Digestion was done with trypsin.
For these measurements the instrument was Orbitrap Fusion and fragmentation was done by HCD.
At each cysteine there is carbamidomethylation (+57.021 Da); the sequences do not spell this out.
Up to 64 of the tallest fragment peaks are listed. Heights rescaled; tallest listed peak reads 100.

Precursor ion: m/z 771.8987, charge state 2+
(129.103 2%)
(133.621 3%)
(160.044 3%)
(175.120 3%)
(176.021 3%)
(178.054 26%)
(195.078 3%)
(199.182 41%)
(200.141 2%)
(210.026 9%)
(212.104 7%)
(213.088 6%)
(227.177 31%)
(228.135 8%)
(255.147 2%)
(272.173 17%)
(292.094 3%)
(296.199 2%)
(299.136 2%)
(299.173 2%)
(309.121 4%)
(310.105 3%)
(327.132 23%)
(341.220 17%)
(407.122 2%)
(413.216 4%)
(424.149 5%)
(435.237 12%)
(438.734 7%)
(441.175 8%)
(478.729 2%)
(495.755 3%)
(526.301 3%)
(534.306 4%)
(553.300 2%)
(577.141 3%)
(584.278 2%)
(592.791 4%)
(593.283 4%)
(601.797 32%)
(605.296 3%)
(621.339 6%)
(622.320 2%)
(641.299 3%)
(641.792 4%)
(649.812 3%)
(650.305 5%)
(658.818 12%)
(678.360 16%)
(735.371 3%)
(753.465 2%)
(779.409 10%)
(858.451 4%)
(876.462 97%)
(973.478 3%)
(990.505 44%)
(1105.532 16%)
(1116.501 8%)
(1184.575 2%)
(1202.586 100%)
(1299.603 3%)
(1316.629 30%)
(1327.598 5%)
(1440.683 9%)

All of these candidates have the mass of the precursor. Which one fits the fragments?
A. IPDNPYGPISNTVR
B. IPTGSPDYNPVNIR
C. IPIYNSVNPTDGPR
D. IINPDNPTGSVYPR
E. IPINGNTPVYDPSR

It is D, IINPDNPTGSVYPR. b and y ions matched to peaks: 1 for A, 4 for B, 2 for C, 19 for D and 3 for E.

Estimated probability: 99%
Fragment assignments:
m/z 175.120: y1
m/z 272.173: y2
m/z 435.237: y3
m/z 534.306: y4
m/z 621.339: y5
m/z 678.360: y6
m/z 779.409: y7
m/z 876.462: y8
m/z 438.734: y8++
m/z 990.505: y9
m/z 495.755: y9++
m/z 1105.532: y10
m/z 1202.586: y11
m/z 601.797: y11++
m/z 1316.629: y12
m/z 658.818: y12++
m/z 227.177: b2
m/z 341.220: b3
m/z 553.300: b5
m/z 255.147: y2-NH3
m/z 858.451: y8-H2O
m/z 973.478: y9-NH3
m/z 1184.575: y11-H2O
m/z 592.791: y11-H2O++
m/z 593.283: y11-NH3++
m/z 1299.603: y12-NH3
m/z 649.812: y12-H2O++
m/z 199.182: a2
m/z 200.141: int IN-CO
m/z 212.104: int NP
m/z 213.088: int PD
m/z 228.135: int IN
m/z 327.132: int NPD
m/z 441.175: int NPDN
m/z 605.296: int PTGSVY